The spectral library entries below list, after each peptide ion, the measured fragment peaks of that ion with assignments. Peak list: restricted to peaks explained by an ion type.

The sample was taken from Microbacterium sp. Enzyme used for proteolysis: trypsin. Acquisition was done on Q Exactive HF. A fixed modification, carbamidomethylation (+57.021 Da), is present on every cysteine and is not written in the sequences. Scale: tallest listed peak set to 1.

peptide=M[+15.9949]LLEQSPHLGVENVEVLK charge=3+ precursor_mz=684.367
147.11|0.22 "y1";
197.13|0.13 "b2-CH4SO";
201.12|0.09 "int(VE-CO)";
229.12|0.03 "int(VE)";
233.13|1.00 "a2";
235.12|0.09 "int(PH)";
242.19|0.03 "y2-H2O";
243.13|0.03 "int(LE)";
251.15|0.03 "int(HL)";
260.20|0.27 "y2";
261.13|0.29 "b2";
310.21|0.10 "b3-CH4SO";
322.15|0.03 "int(SPH)";
359.27|0.11 "y3";
374.21|0.25 "b3";
488.31|0.03 "y4";
503.25|0.03 "b4";
830.45|0.03 "y7";
986.55|0.34 "y9";
1099.63|0.14 "y10";
1236.71|0.04 "y11";
1333.74|0.11 "y12"
ID confidence: 99%

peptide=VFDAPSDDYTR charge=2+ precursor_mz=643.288
120.08|0.92 "F immonium";
136.08|0.01 "Y immonium";
159.08|0.02 "int(DA-CO)";
175.12|0.09 "y1";
185.09|0.01 "int(PS)";
187.07|0.01 "int(DA)";
219.15|0.78 "a2";
235.11|0.01 "int(FD-CO)";
247.14|0.27 "b2";
263.10|0.20 "int(FD)";
334.14|0.10 "int(FDA)";
362.17|0.49 "b3";
415.14|0.03 "int(PSDD)";
439.23|0.14 "y3";
554.26|0.16 "y4";
578.21|0.02 "int(PSDDY)";
669.28|0.04 "y5";
756.31|0.13 "y6";
835.35|0.04 "y7-H2O";
836.34|0.04 "y7-NH3";
853.37|1.00 "y7";
924.40|0.36 "y8";
1039.43|0.56 "y9";
1186.50|0.05 "y10"
ID confidence: 99%

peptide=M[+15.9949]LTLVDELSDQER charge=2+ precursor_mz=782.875
175.12|0.26 "y1";
197.13|0.29 "b2-CH4SO";
215.14|0.19 "int(LT)";
233.13|1.00 "a2";
261.13|0.94 "b2";
344.17|0.58 "b3-H2O";
362.17|0.47 "b3";
876.41|0.18 "y7";
991.43|0.48 "y8";
1090.50|0.28 "y9"
ID confidence: 90%